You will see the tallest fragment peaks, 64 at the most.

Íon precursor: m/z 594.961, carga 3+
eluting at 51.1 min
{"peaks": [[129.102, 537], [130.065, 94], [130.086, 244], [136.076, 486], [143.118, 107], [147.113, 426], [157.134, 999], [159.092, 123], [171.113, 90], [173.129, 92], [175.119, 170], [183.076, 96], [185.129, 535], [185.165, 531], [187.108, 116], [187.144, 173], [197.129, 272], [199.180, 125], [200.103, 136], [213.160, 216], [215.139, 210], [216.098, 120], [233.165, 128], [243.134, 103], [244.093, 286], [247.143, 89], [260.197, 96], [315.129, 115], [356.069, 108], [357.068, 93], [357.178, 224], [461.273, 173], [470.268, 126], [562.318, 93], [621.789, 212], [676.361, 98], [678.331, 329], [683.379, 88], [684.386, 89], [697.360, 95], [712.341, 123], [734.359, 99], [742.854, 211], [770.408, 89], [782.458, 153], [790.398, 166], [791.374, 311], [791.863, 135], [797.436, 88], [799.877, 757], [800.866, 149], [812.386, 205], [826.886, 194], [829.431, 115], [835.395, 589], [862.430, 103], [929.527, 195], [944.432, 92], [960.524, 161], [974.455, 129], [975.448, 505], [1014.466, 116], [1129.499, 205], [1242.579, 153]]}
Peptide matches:
1. LANELLDAMNNTGASVK with a sodium ion in place of a proton (+21.982 Da); the site is not settled (0.90)
Fragment ions:
y1-18 129.10
y1-17 130.09
y1 147.11
a2 157.13
b2 185.13
int(SV) 187.11
int(EL-28) 215.14
int(NT) 216.10
int(EL) 243.13
int(NE) 244.09
int(ANE) 315.13
int(NEL) 357.18
y5 461.27
y6 562.32
y12^2 621.79
y7 676.36
y13^2 678.33
y14^2 742.85
y8 790.40
y15-17^2 791.37
y15^2 799.88
y16-17^2 826.89
y16^2 835.40
b8 862.43
b9-18 975.45
y11 1129.50
y12 1242.58

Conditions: Digestion of the proteins employed trypsin.